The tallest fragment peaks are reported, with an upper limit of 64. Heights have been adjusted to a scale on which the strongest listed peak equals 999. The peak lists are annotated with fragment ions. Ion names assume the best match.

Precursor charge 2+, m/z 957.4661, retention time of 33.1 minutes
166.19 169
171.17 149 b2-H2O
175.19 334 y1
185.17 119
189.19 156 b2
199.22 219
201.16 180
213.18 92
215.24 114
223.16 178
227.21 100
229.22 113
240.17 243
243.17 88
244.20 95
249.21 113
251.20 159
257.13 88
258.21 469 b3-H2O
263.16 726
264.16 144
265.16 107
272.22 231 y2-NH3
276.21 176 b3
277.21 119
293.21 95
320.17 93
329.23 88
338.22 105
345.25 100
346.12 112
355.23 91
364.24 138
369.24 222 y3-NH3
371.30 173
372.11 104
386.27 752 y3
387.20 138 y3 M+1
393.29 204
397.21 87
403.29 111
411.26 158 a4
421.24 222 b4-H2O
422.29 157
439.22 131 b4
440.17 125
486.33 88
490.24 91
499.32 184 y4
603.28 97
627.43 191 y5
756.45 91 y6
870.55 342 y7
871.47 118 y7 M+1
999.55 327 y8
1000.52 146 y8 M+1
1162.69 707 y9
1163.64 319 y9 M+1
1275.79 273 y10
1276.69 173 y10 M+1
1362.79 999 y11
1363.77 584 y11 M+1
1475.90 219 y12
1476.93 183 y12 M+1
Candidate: TSSYISLYENEQLPNR (0.99)
PTMs: none
Molecular formula: C83H128N22O30
Calculated mass: 1912.9167 Da
Error: +0.5 ppm
Bond coverage: 13 of 15
Neutral mass: 1912.918 Da
Specificity: one end was not made by the enzyme

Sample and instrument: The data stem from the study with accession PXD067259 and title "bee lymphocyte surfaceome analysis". This one is from Apis mellifera. The sample: material: hemocytes; extract: cell-surface tryptic shaving peptides. Proteins were subjected to digestion with trypsin. Instrument: Orbitrap Exploris 240, HCD. Fragment tolerance: 0.5 m/z.